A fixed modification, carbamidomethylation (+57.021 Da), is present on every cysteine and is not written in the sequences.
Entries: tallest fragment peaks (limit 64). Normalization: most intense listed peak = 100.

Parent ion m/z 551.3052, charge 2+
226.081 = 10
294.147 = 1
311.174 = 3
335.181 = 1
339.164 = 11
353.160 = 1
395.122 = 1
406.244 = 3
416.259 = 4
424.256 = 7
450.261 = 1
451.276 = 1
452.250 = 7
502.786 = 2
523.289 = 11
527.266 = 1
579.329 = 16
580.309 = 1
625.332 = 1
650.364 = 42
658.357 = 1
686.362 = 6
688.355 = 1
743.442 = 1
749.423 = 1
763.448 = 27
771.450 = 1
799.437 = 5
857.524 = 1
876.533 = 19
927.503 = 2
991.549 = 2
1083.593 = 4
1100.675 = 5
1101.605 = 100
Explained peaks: 226.081 [b2]; 311.174 [a3]; 339.164 [b3]; 416.259 [y3]; 424.256 [a4]; 452.250 [b4]; 523.289 [b5]; 579.329 [y4]; 650.364 [y5]; 658.357 [a6]; 686.362 [b6]; 763.448 [y6]; 799.437 [b7]; 876.533 [y7]; 927.503 [b8]; 1101.605 [p]
Possible sequences:
1. QD[Dehydrated]LLAYLQR	85%
Elemental formula: C50H80N14O14
Monoisotopic mass: 1100.5978 Da
Precursor mass error: -1.8 ppm
Matched intensity: 89%

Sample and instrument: Species: Mus musculus. Conditions of this sample: material: bone marrow myeloma cells; treatment: immunoprecipitation with anti-YBX1 antibody; extract: YBX1 immunoprecipitate, in-gel trypsin digest. enzyme=trypsin. Note that the data were acquired on Q Exactive HF with CID fragmentation.